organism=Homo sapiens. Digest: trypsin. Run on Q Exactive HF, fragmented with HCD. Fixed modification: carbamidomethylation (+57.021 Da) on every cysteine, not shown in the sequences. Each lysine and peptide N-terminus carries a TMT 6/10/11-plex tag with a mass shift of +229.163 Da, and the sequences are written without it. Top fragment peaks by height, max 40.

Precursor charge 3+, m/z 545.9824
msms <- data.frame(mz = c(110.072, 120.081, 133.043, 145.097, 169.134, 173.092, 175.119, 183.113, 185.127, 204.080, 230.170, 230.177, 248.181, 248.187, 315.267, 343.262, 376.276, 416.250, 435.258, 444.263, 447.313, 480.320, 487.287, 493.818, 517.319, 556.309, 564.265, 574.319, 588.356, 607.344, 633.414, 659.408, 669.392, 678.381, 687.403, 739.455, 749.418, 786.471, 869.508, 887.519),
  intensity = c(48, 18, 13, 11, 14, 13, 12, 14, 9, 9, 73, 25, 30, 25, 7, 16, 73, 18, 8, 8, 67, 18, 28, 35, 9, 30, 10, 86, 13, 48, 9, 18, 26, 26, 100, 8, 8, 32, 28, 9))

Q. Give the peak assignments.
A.
376.276 → y1 +K
447.313 → y2 +A
607.344 → y3 +C
678.381 → y4 +A
749.418 → y5 +A
416.250 → b1 +W
487.287 → b2 +A
574.319 → b3 +S
687.403 → b4 +L
786.471 → b5 +V
887.519 → b6 +T
556.309 → b3-H2O
669.392 → b4-H2O
869.508 → b6-H2O
659.408 → a4
145.097 → internal-TA-CO
173.092 → internal-TA
133.043 → imm C(cam)
230.170 → whole tag

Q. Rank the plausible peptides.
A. WASLVTAACAK - confident, 99%

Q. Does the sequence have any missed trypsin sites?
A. Count: 0.

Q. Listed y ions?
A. y1, y2, y3, y4 and y5.

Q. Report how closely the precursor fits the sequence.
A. theoretical_mz=545.9813; error=+2.1 ppm.